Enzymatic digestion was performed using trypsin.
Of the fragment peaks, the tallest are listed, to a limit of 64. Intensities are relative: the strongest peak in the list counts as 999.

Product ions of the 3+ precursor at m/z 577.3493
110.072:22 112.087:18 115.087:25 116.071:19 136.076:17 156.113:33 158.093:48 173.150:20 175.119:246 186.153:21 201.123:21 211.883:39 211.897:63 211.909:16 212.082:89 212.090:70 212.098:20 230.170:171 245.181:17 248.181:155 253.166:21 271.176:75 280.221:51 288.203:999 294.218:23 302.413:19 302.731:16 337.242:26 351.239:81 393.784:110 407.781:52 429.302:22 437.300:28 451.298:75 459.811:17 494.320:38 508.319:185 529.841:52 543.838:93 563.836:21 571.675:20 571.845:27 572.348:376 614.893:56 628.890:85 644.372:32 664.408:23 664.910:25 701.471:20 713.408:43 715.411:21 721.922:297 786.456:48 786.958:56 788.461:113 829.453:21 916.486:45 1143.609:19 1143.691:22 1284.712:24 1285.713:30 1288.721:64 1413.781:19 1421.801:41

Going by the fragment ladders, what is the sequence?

The uncharged mass of the precursor at m/z 577.3493 (3+) is 1729.026 Da.

y ions, from the C-terminus, starting at water plus a proton (19.018):
y1 175.119: +156.101 = R
y2 288.203: +113.084 = L/I
y? 644.372: +356.169 = a gap (residues unknown)
y? 715.411: +71.039 = A
y? 829.453: +114.042 = N
y? 916.486: +87.033 = S
y? 1143.609: +227.123 = a gap consistent with A + R, or L/I + N, or Q + V
Difference between MH+ and the last y ion: 586.42 = K(+229.16) with the terminal +229.16

The b ladder begins at 1.007 (a proton) and is read from the N-terminus:
b2 701.471: +700.464 = a gap consistent with K(+229.16) + N, after taking off the terminal +229.16
b? 1143.691: +442.220 = a gap (residues unknown)

Across the two ladders, b 701.471 to the complement of y 1143.609: 114.04 = N
Across the two ladders, b 701.471 to the complement of y 916.486: 113.08 = L/I
Across the two ladders, b 1143.691 to the complement of y 644.372: 57.02 = G
Across the two ladders, b 1143.691 to the complement of y 288.203: 299.15 = a gap consistent with L/I + W

Result: (+229.16)-K(+229.16)NLSNAG[gap 299.15]LR, incomplete where a mass is shown. Read L as L or I.

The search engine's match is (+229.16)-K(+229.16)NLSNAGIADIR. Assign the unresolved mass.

299.15 = IAD (calculated 299.148)
Its calculated mass is 1729.025 Da, and the precursor gives 1729.026.

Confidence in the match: high, 99%
Matched peaks:
y2+	288.20
b7++	572.35
b10++	721.92
y1+	175.12
b5++	508.32
cleaved tag	230.17
b6++	543.84
b8++	628.89
b2++	351.24
y2-NH3+	271.18
b4++	451.30
b3++	407.78
y1-NH3+	158.09
y9+	916.49
b10-NH3++	713.41
y6+	644.37
b9++ M+1	664.91
b1++	294.22
b9++	664.41
b7+	1143.69
y7+	715.41
b7-NH3++	563.84
y8+	829.45
internal LS	201.12
b2+	701.47
p-NH3+++	571.68
y11+	1143.61
R-NH3 immonium	112.09